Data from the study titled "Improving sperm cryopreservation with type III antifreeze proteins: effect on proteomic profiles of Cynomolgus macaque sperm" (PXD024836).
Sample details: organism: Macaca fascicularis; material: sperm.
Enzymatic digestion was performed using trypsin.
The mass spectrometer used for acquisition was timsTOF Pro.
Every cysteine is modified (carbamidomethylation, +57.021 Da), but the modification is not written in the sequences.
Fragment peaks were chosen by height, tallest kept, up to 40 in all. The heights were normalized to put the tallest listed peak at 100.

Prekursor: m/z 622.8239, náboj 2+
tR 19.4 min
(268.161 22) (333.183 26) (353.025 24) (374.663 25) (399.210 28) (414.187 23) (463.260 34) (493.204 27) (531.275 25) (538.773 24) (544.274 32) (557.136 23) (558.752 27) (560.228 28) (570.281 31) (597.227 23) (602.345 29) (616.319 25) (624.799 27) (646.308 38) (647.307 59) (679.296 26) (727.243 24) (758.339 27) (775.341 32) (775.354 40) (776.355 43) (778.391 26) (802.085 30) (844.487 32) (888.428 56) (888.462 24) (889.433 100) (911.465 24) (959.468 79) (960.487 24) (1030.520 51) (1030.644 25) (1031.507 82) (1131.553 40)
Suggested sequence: LTAALEDEQVR
Match confidence: 0.99
Other possibilities: nothing close
Calculated mass: 1243.6408 Da; Error: -6.1 ppm; Precursor neutral mass: 1243.633 Da; Residues the ladder does not order: E8-R11
Ions assigned:
(268.161 22)(b3-H2O) (333.183 26)(?) (353.025 24)(?) (374.663 25)(?) (399.210 28)(?) (414.187 23)(?) (463.260 34)(?) (493.204 27)(?) (531.275 25)(y4) (538.773 24)(?) (544.274 32)(?) (557.136 23)(?) (558.752 27)(?) (560.228 28)(?) (570.281 31)(?) (597.227 23)(?) (602.345 29)(?) (616.319 25)(?) (624.799 27)(?) (646.308 38)(y5) (647.307 59)(?) (679.296 26)(?) (727.243 24)(?) (758.339 27)(y6-NH3) (775.341 32)(?) (775.354 40)(y6) (776.355 43)(?) (778.391 26)(?) (802.085 30)(?) (844.487 32)(?) (888.428 56)(y7) (888.462 24)(?) (889.433 100)(?) (911.465 24)(?) (959.468 79)(y8) (960.487 24)(?) (1030.520 51)(y9) (1030.644 25)(?) (1031.507 82)(?) (1131.553 40)(y10)